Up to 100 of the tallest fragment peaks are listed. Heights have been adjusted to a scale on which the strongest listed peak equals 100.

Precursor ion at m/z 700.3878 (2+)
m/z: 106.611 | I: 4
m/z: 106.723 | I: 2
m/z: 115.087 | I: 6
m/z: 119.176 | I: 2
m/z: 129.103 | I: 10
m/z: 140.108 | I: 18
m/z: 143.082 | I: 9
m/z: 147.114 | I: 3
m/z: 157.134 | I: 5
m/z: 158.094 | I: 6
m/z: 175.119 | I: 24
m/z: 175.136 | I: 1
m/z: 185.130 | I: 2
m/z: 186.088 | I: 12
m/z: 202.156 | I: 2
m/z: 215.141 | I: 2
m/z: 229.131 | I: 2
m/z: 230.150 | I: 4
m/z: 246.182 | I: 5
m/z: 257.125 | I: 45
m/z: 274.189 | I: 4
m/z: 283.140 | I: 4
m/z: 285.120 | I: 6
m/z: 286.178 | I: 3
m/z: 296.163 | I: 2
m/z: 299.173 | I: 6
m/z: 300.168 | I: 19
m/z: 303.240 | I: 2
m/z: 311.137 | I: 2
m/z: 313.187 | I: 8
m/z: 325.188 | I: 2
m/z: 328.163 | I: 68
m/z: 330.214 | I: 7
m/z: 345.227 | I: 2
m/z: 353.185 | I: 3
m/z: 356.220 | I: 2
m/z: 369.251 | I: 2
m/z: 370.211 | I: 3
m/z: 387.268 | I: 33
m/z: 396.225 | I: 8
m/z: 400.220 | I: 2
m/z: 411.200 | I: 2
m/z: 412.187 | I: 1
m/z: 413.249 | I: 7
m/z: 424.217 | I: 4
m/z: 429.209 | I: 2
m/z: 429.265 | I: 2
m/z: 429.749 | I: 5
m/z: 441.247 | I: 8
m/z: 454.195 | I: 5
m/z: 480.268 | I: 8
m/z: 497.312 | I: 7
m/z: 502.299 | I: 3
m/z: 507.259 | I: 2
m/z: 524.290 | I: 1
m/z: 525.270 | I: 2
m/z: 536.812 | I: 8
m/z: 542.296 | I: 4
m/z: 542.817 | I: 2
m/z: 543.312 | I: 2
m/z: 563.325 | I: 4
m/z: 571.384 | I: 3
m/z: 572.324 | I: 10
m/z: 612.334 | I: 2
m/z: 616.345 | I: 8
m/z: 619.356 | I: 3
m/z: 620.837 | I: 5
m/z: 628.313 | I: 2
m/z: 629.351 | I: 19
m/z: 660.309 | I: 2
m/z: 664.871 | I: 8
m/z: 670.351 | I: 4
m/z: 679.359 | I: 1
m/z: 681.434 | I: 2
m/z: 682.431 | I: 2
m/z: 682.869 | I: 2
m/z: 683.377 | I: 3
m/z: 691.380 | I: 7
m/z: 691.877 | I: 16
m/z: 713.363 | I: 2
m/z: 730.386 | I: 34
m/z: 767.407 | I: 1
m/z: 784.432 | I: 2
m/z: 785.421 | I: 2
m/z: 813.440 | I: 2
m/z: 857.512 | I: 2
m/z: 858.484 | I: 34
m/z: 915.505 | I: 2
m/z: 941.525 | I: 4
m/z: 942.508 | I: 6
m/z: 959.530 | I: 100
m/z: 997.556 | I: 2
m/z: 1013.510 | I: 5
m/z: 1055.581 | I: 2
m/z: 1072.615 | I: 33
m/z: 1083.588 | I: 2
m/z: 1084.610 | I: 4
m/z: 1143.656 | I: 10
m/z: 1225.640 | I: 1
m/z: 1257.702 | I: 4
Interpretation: AANAITKNNDLVR
Est. probability: 0.99
Close rivals: none in contention
Chemical formula: C58H102N20O20
Calculated mass: 1398.7579 Da
Share of listed intensity explained: 80%
Taxon: Homo sapiens
Order taken from the database: none
Fragment ions: a2 = 115.087; b2 = 143.082; int AI-CO = 157.134; y1-NH3 = 158.094; y1 = 175.119; int AI = 185.130; int AN = 186.088; int TK-CO = 202.156; int IT = 215.141; a3 = 229.131; int TK = 230.150; b3 = 257.125; y2 = 274.189; int AIT = 286.178; int NAI = 299.173; a4 = 300.168; b4-NH3 = 311.137; b4 = 328.163; int ANAI = 370.211; y3 = 387.268; int NAIT = 400.220; a5 = 413.249; b5-NH3 = 424.217; y7(2+) = 429.749; b5 = 441.247; y8(2+) = 480.268; y4 = 502.299; b10(2+) = 507.259; b6-H2O = 524.290; b6-NH3 = 525.270; y9(2+) = 536.812; b6 = 542.296; y10-H2O(2+) = 563.325; y10(2+) = 572.324; y5 = 616.345; y11-NH3(2+) = 620.837; y11(2+) = 629.351; y12(2+) = 664.871; precursor-H2O(2+) = 691.380; precursor-NH3(2+) = 691.877; y6-NH3 = 713.363; y6 = 730.386; b8-NH3 = 767.407; b8 = 784.432; y7 = 858.484; y8-H2O = 941.525; y8-NH3 = 942.508; y8 = 959.530; b10 = 1013.510; y9-NH3 = 1055.581; y9 = 1072.615; y10 = 1143.656; y11 = 1257.702

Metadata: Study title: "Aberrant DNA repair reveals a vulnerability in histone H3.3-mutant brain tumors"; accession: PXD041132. The sample was prepared from Homo sapiens. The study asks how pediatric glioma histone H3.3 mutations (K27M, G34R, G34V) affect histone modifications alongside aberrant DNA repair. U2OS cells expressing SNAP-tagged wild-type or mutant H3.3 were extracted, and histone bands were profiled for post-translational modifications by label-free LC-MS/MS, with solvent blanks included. Protease for the digest: trypsin. Peptides were fragmented with HCD and the spectra were recorded on Q Exactive HF.